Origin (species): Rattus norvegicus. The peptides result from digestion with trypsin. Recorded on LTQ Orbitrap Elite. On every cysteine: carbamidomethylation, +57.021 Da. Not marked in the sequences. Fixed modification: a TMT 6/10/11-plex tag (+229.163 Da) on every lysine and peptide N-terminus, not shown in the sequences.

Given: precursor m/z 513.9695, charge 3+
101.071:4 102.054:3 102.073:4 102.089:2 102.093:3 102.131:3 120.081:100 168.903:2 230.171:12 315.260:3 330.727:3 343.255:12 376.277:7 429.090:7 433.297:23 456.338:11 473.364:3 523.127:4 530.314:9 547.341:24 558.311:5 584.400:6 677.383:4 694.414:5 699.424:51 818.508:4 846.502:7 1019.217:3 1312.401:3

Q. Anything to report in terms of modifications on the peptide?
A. None to report.

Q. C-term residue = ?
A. K (lysine).

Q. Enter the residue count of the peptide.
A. Peptide length = 9 residues.

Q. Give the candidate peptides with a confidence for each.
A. LLQDFFNGK
Match probability: 99%

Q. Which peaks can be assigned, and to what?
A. 120.08 (imm(F)) | 699.42 (b4) | 547.34 (y3) | 433.30 (y2) | 343.26 (b1) | 230.17 (intact tag) | 456.34 (b2) | 530.31 (y3-NH3) | 376.28 (y1) | 846.50 (b5) | 584.40 (b3) | 694.41 (y4) | 101.07 (imm(Q)) | 677.38 (y4-NH3) | 315.26 (a1)

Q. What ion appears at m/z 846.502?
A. m/z 846.502 is due to b5, that is, the first 5 residues (LLQDF), charge 1+.

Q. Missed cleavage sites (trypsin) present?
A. Zero.

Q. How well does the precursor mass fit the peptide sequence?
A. A theoretical m/z of 513.9694 puts the error at +0.3 ppm.